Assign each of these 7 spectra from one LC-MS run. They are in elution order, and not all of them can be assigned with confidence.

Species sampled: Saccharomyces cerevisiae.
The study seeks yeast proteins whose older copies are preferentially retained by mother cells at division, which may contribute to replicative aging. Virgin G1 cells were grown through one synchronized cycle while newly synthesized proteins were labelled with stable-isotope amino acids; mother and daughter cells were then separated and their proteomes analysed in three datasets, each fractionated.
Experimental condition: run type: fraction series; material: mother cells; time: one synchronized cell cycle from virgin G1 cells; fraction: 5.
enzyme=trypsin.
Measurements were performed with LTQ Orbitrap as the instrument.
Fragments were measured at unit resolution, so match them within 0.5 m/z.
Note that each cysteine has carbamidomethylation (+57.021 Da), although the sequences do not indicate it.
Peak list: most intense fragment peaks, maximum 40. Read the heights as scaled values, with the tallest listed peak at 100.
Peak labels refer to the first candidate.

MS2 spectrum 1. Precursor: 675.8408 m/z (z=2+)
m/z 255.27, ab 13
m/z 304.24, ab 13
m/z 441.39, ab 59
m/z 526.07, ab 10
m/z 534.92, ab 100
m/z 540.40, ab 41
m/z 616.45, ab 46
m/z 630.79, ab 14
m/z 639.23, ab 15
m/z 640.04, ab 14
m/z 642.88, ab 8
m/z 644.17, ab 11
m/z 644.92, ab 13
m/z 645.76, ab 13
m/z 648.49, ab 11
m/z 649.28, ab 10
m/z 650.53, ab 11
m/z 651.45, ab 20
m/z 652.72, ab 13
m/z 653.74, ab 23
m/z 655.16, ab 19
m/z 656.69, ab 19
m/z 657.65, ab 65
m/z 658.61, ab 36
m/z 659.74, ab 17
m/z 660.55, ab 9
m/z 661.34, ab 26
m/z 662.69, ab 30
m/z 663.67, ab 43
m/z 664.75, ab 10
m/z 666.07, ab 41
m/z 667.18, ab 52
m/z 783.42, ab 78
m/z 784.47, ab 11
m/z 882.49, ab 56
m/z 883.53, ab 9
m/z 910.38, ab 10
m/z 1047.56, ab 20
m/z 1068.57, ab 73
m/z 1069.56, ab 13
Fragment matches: none made
Peptide matches: no reliable match

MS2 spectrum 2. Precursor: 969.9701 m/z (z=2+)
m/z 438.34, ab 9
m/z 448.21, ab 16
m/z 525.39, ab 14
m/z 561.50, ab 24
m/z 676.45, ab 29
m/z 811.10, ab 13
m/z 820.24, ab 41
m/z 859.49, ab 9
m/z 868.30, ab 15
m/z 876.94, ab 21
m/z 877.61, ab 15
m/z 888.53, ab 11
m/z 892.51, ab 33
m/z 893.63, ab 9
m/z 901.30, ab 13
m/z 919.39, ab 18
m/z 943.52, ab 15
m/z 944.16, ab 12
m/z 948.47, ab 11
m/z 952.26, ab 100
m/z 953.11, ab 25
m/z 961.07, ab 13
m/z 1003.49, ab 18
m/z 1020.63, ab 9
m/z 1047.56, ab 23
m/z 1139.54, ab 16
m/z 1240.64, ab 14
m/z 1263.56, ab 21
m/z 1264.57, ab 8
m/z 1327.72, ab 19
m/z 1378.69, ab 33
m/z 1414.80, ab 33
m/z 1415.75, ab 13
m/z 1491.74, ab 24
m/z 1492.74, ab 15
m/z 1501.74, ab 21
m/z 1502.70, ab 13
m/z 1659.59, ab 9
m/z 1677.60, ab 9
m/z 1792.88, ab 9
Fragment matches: 1139.54 (y10), 1240.64 (y11 +T), 1327.72 (y12 +S), 1414.80 (y13 +S), 1501.74 (y14 +S), 820.24 (y15++ +H), 876.94 (y16++ +N), 438.34 (b4), 525.39 (b5 +S), 561.50 (y10-H2O++), 811.10 (y15-H2O++), 961.07 (precursor-H2O++), 1415.75 (y13 isotope), 1502.70 (y14 isotope)
Peptide matches:
1. SVNHSSSTLQTDDISVDK[Label:13C(6)], probability 90%

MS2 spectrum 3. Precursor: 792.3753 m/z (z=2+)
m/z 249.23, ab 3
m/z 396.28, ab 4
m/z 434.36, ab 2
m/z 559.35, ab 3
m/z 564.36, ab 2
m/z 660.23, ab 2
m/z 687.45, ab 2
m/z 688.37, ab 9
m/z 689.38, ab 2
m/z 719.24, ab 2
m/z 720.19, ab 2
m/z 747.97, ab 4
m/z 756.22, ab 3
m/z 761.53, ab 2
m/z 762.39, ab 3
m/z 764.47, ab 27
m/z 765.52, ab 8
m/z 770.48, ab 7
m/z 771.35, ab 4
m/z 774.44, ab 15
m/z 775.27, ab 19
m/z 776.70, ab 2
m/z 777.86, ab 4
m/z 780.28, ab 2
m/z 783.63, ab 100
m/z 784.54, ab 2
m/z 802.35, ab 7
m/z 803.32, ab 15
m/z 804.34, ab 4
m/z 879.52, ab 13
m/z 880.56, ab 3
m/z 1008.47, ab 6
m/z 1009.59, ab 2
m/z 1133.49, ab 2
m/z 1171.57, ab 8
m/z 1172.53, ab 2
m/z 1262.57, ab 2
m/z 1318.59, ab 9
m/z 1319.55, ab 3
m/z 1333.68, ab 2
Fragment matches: 764.47 (y7), 879.52 (y8 +D), 1008.47 (y9 +E), 1171.57 (y10 +Y), 1318.59 (y11 +F), 249.23 (b2-NH3), 396.28 (b3-NH3), 559.35 (b4-NH3), 688.37 (b5-NH3), 802.35 (b6-H2O), 803.32 (b6-NH3), 783.63 (precursor-H2O++), 689.38 (b5-NH3 isotope), 765.52 (y7 isotope), 804.34 (b6-NH3 isotope), 880.56 (y8 isotope), 1009.59 (y9 isotope), 1172.53 (y10 isotope), 1319.55 (y11 isotope)
Peptide matches:
1. QHFYEDPNLEASK[Label:13C(6)], probability 90%

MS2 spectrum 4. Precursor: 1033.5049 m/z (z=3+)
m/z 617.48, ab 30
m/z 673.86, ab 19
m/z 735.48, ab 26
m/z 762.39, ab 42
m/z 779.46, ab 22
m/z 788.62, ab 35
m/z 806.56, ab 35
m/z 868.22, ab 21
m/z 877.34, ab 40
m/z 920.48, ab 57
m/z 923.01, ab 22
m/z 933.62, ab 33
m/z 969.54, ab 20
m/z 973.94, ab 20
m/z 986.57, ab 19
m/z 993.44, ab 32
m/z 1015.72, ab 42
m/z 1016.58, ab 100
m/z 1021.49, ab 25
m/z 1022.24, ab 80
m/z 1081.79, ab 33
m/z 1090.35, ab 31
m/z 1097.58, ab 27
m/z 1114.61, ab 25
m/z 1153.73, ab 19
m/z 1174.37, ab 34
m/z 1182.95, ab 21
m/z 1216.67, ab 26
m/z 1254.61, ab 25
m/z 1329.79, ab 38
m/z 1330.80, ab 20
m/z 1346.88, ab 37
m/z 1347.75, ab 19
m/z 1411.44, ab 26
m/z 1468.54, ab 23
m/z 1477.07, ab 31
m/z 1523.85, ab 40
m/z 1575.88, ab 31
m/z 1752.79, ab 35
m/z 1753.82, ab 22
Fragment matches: 1153.73 (y10), 1254.61 (y11 +T), 1523.85 (y14 +GPD), 762.39 (y14++), 1752.79 (y16 +ND), 877.34 (y16++), 933.62 (y17++ +I), 617.48 (b12++), 1346.88 (b13 +I), 673.86 (b13++), 1575.88 (b15 +ND), 788.62 (b15++), 923.01 (b18++ +GPD), 973.94 (b19++ +T), 868.22 (y16-H2O++), 1216.67 (b12-NH3), 1329.79 (b13-NH3), 779.46 (b15-H2O++), 1330.80 (b13-NH3 isotope), 1347.75 (b13 isotope), 1753.82 (y16 isotope)
Peptide matches:
1. QR[Label:13C(6)]PMTTAAEGALINDGPDTNLNANNTQMK[Label:13C(6)], probability 60%

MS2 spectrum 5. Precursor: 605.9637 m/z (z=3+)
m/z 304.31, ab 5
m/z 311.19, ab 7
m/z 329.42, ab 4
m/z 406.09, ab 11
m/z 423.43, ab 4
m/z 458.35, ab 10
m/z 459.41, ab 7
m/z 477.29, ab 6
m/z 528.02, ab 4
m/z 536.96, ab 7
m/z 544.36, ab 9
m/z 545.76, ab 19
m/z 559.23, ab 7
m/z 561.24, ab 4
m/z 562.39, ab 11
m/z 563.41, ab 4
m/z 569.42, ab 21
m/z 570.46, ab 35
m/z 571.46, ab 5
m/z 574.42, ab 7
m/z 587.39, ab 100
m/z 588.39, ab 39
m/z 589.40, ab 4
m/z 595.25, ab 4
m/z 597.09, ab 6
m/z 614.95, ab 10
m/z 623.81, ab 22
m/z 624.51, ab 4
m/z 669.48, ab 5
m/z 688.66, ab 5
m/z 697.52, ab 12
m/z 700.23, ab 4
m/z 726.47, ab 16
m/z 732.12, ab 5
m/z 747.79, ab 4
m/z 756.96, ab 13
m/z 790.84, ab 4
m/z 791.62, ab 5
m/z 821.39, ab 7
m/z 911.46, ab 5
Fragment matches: 423.43 (y3 +LER[Label:13C(6)]), 570.46 (y4 +F), 669.48 (y5 +V), 726.47 (y6 +G), 700.23 (b6), 545.76 (b10++), 574.42 (b11++ +G), 697.52 (b13++ +VF), 406.09 (y3-NH3), 614.95 (b12-H2O++), 571.46 (y4 isotope)
Peptide matches:
1. HQGETFFGDAGVFLER[Label:13C(6)], probability 85%

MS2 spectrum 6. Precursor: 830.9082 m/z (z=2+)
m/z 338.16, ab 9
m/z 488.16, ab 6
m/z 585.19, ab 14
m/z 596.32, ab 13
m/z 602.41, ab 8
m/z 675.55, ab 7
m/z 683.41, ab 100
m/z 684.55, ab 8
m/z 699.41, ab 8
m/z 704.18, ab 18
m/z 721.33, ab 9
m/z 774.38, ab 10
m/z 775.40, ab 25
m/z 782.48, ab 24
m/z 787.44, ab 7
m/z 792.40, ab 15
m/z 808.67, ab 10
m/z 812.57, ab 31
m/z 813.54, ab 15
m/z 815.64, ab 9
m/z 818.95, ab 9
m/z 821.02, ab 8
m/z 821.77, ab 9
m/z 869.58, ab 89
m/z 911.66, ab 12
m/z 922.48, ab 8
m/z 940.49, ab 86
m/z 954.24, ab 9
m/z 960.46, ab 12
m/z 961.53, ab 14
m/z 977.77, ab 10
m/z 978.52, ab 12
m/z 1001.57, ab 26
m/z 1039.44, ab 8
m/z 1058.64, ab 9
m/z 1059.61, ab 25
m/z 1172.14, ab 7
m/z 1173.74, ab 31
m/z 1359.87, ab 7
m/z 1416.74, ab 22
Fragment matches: 1173.74 (y10), 1359.87 (y11 +W), 1416.74 (y12 +G), 774.38 (y13++ +M), 488.16 (b4), 585.19 (b5-NH3 or y4-NH3), 1059.61 (y9 or b10), 821.77 (precursor-H2O++)
Peptide matches:
1. IMGWNLASVSEEYR[Label:13C(6)], probability 80%

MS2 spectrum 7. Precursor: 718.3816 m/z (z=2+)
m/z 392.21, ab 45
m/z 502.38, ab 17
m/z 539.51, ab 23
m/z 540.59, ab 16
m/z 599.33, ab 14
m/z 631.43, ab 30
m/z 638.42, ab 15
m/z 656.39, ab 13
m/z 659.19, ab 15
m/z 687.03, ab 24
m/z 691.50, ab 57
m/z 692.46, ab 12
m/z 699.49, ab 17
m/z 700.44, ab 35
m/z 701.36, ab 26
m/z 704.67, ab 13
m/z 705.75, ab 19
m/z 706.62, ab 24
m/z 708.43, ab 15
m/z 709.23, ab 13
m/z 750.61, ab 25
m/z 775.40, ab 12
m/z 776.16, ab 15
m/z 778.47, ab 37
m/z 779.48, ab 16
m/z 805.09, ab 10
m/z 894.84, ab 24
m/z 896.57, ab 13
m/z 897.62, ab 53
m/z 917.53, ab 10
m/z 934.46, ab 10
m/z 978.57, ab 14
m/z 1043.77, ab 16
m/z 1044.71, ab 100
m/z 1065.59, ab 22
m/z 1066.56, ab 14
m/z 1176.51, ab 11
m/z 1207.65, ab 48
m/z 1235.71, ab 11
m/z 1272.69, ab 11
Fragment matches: 750.61 (y6), 897.62 (y7 +F), 1044.71 (y8 +F), 1207.65 (y9 +Y), 392.21 (b3 +NNY)
Peptide matches:
1. NNYFFLEEIIK[Label:13C(6)], probability 50%